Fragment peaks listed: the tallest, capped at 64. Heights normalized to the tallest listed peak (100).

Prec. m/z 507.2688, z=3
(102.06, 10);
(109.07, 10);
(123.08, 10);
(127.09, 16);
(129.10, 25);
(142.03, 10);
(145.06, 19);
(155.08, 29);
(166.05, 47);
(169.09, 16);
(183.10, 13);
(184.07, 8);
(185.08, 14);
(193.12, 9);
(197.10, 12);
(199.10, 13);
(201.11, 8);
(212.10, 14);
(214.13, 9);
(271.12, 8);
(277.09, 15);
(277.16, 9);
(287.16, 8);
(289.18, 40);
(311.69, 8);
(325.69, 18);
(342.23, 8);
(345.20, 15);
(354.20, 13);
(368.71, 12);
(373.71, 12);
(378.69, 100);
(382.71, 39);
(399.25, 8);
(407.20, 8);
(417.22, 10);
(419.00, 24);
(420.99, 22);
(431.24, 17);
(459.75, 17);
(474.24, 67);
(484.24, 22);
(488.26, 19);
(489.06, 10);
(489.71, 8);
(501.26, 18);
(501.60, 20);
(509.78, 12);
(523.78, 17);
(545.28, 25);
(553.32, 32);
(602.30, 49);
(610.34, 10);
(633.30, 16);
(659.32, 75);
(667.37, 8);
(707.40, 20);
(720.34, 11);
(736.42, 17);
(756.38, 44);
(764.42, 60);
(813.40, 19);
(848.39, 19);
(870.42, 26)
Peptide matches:
* GRKGPGPGGPGGAGGARGG [very high, 99%]
PTMs: none | Chemical formula: C61H102N26O20 | Mass error: +5.4 ppm | Bond coverage: 12 of 18 | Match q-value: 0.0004 | Protein's organism: Mus musculus | Neutral mass: 1518.785 Da | Order not shown by the fragments: G1-R2, P5-G6, G15-G19
Peak labels:
int GP-CO 127.09
int GP 155.08
b2-NH3 197.10
int GPG 212.10
b2 214.13
b6++ 277.16
b7++ 325.69
b3 342.23
b8-H2O++ 345.20
b8++ 354.20
b9-H2O++ 373.71
y10++ 378.69
b9++ 382.71
b4 399.25
y11++ 407.20
y5 417.22
b10++ 431.24
b11++ 459.75
y6 474.24
y13++ 484.24
b12++ 488.26
precursor-H2O+++ 501.26
precursor-H2O+++ isotope 501.60
b13++ 523.78
y7 545.28
b6 553.32
y8 602.30
y9 659.32
b8 707.40
a9 736.42
y10 756.38
b9 764.42
y11 813.40
y12 870.42

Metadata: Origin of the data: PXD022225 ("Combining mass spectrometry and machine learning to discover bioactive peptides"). Taxonomy: Mus musculus. Sample details: material: brain; strain: C57BL/KS; genotype: Lepr db/+; health: lean control; time: age 15 weeks. No enzymatic digestion preceded the measurement of these peptides. Fragmentation by HCD.